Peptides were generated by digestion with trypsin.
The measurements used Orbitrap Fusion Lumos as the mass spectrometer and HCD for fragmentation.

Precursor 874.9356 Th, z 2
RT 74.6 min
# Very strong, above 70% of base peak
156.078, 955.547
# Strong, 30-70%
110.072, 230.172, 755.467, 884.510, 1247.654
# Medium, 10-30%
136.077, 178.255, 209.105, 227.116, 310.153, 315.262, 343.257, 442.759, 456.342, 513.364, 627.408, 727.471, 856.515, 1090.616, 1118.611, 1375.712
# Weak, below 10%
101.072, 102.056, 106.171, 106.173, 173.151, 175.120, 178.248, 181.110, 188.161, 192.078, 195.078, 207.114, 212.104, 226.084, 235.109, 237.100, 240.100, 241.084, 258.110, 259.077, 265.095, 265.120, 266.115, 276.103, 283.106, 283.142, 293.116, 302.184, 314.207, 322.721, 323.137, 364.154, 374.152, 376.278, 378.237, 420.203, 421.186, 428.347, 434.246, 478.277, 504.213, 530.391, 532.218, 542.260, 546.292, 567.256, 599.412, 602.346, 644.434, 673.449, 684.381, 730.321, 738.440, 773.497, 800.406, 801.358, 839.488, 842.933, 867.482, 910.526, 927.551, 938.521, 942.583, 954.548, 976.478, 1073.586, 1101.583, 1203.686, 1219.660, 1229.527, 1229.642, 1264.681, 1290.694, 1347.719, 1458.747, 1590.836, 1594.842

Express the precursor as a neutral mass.
Evaluating 2 × (m/z − 1.00728) gives 1747.857 Da.

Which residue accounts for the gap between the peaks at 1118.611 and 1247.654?
Taking the difference yields 129.043, in agreement with glutamate (E), residue mass 129.043.

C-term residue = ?
That is histidine (H).

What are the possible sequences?
1. [TMT6plex]-LLGNQEAYEQM[Oxidation]AH 99%

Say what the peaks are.
y1 +H = 156.078 | y2 +A = 227.116 | y3 +M[Oxidation] = 374.152 | b1 +[TMT6plex]-L = 343.257 | b2 +L = 456.342 | b3 +G = 513.364 | b4 +N = 627.408 | b5 +Q = 755.467 | b6 +E = 884.510 | b7 +A = 955.547 | b8 +Y = 1118.611 | b9 +E = 1247.654 | b10 +Q = 1375.712 | y2-H2O = 209.105 | y3-CH4SO = 310.153 | y5-CH4SO = 567.256 | y6-CH4SO = 730.321 | y7-CH4SO = 801.358 | y11-CH4SO = 1229.527 | b5-NH3 = 738.440 | b6-NH3 = 867.482 | b7-NH3 = 938.521 | b8-NH3 = 1101.583 | b9-H2O = 1229.642 | b11-CH4SO = 1458.747 | a1 = 315.262 | a2 = 428.347 | a4 = 599.412 | a5 = 727.471 | a6 = 856.515 | a7 = 927.551 | a8 = 1090.616 | a9 = 1219.660 | a10 = 1347.719 | prec-CH4SO++ = 842.933 | int(AY-CO) = 207.114 | int(AY) = 235.109 | int(QE-H2O) = 240.100 | int(QE) = 258.110 | int(YE-CO) = 265.120 | int(QM[Oxidation]) = 276.103 | int(YE) = 293.116 | int(EAY) = 364.154 | imm. Q = 101.072 | imm. E = 102.056 | imm. H = 110.072 | imm. Y = 136.077 | whole tag = 230.172

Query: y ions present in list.
y1, y2 and y3.